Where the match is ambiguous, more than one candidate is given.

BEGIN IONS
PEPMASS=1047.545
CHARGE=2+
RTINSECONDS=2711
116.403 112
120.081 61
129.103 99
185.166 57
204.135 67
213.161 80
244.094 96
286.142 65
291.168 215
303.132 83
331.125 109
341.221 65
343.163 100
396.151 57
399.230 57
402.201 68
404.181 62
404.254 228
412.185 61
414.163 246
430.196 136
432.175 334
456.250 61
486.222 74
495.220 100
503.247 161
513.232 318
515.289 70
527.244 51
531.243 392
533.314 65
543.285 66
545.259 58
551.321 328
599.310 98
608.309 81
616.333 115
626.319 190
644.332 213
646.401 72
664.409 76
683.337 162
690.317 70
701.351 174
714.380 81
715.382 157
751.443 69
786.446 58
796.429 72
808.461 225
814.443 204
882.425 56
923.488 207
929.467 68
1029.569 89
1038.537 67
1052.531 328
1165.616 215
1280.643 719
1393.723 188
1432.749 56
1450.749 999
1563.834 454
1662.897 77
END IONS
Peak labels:
204.135  y2
291.168  y3
404.254  y4
551.321  y5
664.409  y6
751.443  y7
808.461  y8
923.488  y9
1052.531  y10
1165.616  y11
1280.643  y12
1393.723  y13
1450.749  y14
1563.834  y15
1662.897  y16
303.132  b4
432.175  b5
531.243  b6
644.332  b7
701.351  b8
929.467  b10
129.103  y1-H2O
533.314  y5-H2O
646.401  y6-H2O
1432.749  y14-H2O
414.163  b5-H2O
513.232  b6-H2O
626.319  b7-H2O
683.337  b8-H2O
796.429  b9-H2O
404.181  a5
503.247  a6
616.333  a7
1038.537  p-H2O^2
185.166  int. VL-CO
213.161  int. VL
244.094  int. GGE
286.142  int. GEV
331.125  int. SGGE
343.163  int. GGEV
120.081  imm F
Peptide: TSGGEVLGIDIEDGSIFLSGK, probability 0.99
Modifications: none
Molecular formula: C91H148N22O34
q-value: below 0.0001
Species: Nitratidesulfovibrio vulgaris
Measured neutral mass: 2093.075 Da

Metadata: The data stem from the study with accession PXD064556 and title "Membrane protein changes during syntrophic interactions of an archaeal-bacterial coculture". The study covers Nitratidesulfovibrio vulgaris str. Hildenborough and Methanococcus maripaludis S2. Cleaved with trypsin. Recorded with HCD fragmentation (instrument: Orbitrap Exploris 480).